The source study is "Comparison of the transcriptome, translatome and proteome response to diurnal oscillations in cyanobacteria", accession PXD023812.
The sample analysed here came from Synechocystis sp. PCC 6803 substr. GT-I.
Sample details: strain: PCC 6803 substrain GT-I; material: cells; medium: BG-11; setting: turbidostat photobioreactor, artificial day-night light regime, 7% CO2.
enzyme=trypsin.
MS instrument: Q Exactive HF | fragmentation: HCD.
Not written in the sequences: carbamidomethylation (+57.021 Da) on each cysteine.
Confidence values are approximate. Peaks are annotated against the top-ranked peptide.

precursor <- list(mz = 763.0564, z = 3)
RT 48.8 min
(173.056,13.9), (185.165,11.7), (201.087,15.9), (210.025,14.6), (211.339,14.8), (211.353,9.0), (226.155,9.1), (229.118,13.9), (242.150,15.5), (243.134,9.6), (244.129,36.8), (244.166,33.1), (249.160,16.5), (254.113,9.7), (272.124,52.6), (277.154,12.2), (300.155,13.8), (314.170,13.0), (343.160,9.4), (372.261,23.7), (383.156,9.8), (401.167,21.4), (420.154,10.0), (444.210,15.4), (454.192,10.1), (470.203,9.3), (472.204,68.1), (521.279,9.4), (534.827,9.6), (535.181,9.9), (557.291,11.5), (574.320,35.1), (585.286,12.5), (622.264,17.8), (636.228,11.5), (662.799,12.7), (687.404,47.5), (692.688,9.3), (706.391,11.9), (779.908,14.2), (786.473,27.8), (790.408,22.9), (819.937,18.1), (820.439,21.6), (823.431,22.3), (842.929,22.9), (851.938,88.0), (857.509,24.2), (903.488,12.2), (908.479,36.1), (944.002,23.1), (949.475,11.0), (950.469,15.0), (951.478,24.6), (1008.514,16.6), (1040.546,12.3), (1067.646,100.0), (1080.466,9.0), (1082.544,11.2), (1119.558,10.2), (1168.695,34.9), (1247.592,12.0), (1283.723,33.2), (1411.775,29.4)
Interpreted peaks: b2 (173.056); internal EA (201.087); y2-H2O (226.155); internal VE (229.118); internal AIG (242.150); a3 (244.129); y2 (244.166); b3-H2O (254.113); b3 (272.124); internal VEA (300.155); internal EAI (314.170); y3 (372.261); b4-H2O (383.156); b4 (401.167); a5 (444.210); b5-H2O (454.192); b5 (472.204); y5-NH3 (557.291); y5 (574.320); b6 (585.286); y6 (687.404); y14 2+ (706.391); y15 2+ (779.908); y7 (786.473); y17-CH4SO 2+ (819.937); y17-CH4SO 2+ isotope (820.439); y16 2+ (823.431); y17-H2O 2+ (842.929); y17 2+ (851.938); y8 (857.509); y18 2+ (908.479); y19 2+ (944.002); y20 2+ (1008.514); y10 (1067.646); y11 (1168.695); y12 (1283.723); y14 (1411.775)
Assignment: DGVEAIGSM[+15.9949]GADTPLAVLSDKPK, probability 0.99
Formula: C97H163N25O36S; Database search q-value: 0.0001; Organism: Synechocystis sp.; Precursor neutral mass: 2286.147 Da; Residues the ladder does not order: D1-G2, G10-A11, P14-L15, S19-D20, P22-K23